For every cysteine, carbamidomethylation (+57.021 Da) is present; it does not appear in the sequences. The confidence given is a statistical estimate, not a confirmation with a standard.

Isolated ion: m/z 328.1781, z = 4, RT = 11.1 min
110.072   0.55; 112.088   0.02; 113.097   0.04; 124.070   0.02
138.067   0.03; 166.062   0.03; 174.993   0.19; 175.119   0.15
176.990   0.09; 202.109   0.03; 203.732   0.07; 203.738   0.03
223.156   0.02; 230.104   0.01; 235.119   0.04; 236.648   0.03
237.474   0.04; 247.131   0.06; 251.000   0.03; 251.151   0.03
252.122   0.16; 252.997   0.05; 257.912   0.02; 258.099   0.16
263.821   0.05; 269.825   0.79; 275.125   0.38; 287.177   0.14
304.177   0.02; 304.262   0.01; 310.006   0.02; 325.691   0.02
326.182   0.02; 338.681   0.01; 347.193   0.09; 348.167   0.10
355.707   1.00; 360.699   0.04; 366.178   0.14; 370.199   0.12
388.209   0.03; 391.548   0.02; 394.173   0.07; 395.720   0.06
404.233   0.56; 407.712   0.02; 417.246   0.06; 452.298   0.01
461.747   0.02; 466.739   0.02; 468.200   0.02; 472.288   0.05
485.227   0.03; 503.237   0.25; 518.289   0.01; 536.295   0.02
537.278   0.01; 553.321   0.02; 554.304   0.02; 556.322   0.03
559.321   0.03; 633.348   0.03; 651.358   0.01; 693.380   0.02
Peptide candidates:
  HHLDPHRIER (confidence 99%)
Molecular formula: C56H88N22O15
Observed mass: 1308.683 Da
Order not fixed by the main ion series: I8-E9
Annotation: 110.072 (imm. H), 112.088 (imm. R-NH3), 138.067 (b2(2+)), 175.119 (y1), 223.156 (internal HL-CO), 235.119 (internal PH), 237.474 (y5(3+)), 247.131 (a2), 251.151 (internal HL), 252.122 (b4(2+)), 269.825 (y6(3+)), 275.125 (b2), 287.177 (y4(2+)), 347.193 (y5-NH3(2+)), 355.707 (y5(2+)), 366.178 (internal HLD), 370.199 (b3-H2O), 388.209 (b3), 391.548 (y9(3+)), 395.720 (y6-NH3(2+)), 404.233 (y6(2+)), 417.246 (y3), 461.747 (y7(2+)), 485.227 (b4-H2O), 503.237 (b4), 518.289 (y8(2+)), 536.295 (internal HRIE), 556.322 (y4-NH3), 633.348 (internal PHRIE), 693.380 (y5-NH3)

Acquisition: organism=Homo sapiens. Experimental condition: strain: U2OS; material: cells; method: Q Exactive HF; fraction: F2. Digestion was done with trypsin. The data were collected using HCD fragmentation.